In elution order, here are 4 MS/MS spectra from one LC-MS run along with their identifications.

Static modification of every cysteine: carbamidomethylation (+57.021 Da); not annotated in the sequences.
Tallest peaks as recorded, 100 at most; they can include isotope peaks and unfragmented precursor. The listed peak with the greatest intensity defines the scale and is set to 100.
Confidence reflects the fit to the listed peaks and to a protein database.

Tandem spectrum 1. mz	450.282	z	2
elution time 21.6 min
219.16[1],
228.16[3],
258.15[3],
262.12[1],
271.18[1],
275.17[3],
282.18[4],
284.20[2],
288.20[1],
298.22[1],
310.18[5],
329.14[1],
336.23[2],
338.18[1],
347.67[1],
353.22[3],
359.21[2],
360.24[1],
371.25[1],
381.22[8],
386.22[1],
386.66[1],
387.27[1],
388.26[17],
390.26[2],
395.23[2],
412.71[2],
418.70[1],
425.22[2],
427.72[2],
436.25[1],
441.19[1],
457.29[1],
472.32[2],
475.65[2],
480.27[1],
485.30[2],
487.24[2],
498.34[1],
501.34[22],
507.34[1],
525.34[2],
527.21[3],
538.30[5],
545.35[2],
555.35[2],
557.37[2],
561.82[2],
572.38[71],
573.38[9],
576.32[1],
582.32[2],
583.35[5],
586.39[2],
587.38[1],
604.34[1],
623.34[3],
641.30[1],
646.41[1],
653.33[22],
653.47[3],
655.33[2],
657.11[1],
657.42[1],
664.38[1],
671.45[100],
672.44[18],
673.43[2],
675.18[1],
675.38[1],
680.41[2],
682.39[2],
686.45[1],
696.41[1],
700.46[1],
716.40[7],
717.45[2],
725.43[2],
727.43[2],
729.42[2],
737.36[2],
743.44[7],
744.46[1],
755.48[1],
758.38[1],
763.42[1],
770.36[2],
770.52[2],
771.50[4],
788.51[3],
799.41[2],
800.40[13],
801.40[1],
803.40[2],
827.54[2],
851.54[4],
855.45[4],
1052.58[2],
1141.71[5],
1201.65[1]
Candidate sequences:
- EVVALLQK: 99%
Peaks accounted for:
671.45  y6
572.38  y5
501.34  y4
388.26  y3
573.38  y5 isotope
381.22  b4-H2O
310.18  b3-H2O
275.17  y2
258.15  y2-NH3
555.35  y5-NH3
770.52  y7
284.20  internal VAL
336.23  y6^2+

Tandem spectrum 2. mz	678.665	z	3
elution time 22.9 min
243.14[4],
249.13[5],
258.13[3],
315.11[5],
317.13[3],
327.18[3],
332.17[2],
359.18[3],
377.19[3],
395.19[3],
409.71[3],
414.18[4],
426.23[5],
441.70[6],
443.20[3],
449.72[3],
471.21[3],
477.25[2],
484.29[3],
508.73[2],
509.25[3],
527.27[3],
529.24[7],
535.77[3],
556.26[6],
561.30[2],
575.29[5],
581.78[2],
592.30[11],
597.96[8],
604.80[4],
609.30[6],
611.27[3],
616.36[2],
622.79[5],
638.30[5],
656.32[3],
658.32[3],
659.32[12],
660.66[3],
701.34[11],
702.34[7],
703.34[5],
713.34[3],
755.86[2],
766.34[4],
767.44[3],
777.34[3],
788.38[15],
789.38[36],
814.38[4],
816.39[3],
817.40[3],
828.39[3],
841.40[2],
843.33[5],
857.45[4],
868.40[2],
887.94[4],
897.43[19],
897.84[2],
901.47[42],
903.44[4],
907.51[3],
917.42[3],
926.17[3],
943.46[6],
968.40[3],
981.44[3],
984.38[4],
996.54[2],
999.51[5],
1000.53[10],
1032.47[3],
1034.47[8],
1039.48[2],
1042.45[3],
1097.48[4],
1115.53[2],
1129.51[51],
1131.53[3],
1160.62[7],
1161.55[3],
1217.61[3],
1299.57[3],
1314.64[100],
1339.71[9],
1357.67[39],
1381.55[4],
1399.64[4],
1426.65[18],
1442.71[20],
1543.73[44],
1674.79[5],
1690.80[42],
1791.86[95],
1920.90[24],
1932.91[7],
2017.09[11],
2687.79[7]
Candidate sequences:
- LETFTQPGCVISGCHTVK: 99%
Peaks accounted for:
1314.64  y12
1791.86  y16
1543.73  y14
1690.80  y15
901.47  y8
1920.90  y17
1442.71  y13
788.38  y7
592.30  b5
701.34  y6
1000.53  y9
1034.47  b9
597.96  y16^3+
609.30  y11^2+
414.18  internal PGCV
243.14  b2
887.94  y16-NH3^2+
713.34  y13-NH3^2+
527.27  internal PGCVI
359.18  internal FTQ-H2O
377.19  internal FTQ
484.29  y4
1115.53  b10-H2O

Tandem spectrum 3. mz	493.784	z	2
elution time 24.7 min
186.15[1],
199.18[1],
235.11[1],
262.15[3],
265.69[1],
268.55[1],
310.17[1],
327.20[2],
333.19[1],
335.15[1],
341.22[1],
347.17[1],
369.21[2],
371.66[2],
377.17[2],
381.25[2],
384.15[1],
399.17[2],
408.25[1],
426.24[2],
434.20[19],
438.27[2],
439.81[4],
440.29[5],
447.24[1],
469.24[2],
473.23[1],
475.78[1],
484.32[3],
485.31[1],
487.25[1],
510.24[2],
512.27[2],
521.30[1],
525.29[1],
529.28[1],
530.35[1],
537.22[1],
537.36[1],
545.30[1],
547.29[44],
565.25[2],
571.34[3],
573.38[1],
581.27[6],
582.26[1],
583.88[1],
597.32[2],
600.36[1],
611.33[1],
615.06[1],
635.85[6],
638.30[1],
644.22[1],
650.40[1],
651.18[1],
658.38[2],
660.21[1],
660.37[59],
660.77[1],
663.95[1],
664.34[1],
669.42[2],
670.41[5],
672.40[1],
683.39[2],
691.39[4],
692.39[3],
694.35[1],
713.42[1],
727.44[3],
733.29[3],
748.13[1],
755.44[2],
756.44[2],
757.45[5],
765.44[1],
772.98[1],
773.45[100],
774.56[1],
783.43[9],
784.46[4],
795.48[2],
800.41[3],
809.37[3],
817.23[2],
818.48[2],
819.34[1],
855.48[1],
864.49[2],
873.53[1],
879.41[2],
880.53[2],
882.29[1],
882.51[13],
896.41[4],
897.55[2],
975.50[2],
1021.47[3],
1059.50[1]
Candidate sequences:
- NVLLLGDSR: 99%
Peaks accounted for:
773.45  y7
660.37  y6
547.29  y5
434.20  y4
440.29  b4
262.15  y2
755.44  y7-H2O
377.17  y3
756.44  y7-H2O isotope
327.20  b3
310.17  b3-NH3
529.28  y5-H2O
Probable second peptide in the scan: RLTIPSDLAYGDR, charge 3, m/z 492.93; its peaks: y3 347.17, y4 510.24, y5 581.27, y6 694.35, b7 783.43, y8 896.41

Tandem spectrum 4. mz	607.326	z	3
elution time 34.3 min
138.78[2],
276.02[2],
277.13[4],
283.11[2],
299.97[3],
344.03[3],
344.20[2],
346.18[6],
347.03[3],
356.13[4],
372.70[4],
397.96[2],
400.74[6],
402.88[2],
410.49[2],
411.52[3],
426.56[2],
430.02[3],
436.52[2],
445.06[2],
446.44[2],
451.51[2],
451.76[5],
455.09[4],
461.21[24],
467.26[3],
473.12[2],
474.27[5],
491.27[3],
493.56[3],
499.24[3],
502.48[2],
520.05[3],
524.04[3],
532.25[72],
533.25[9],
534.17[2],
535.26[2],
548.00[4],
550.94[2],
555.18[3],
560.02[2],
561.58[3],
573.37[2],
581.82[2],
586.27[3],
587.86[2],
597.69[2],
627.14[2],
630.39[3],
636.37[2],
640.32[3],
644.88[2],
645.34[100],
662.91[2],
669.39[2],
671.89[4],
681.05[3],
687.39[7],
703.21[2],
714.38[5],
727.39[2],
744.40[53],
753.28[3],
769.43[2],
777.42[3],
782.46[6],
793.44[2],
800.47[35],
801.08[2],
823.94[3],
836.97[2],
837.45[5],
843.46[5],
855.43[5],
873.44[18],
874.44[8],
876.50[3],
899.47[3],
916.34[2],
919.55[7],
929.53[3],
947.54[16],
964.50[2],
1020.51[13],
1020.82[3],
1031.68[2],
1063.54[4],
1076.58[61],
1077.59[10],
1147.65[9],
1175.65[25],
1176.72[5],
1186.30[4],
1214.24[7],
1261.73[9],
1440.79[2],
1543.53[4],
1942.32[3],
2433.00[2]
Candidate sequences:
- FSKPVAGLFEVLADNGR: 99%
Peaks accounted for:
645.34  y6
532.25  y5
1076.58  b10
744.40  y7
800.47  b8
1175.65  b11
461.21  y4
873.44  y8
947.54  b9
1020.51  y9
1077.59  b10 isotope
533.25  y5 isotope
874.44  y8 isotope
687.39  b7
919.55  a9
346.18  y3
782.46  b8-H2O
400.74  b8^2+
855.43  y8-H2O
474.27  b9^2+
372.70  y7^2+
929.53  b9-H2O
644.88  b12^2+
727.39  y7-NH3
636.37  b12-NH3^2+
793.44  y15^2+
836.97  y16^2+
344.20  b7^2+

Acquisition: Derived from Phytophthora nicotianae. The enzyme used for digestion was trypsin. The spectra were recorded on timsTOF Pro.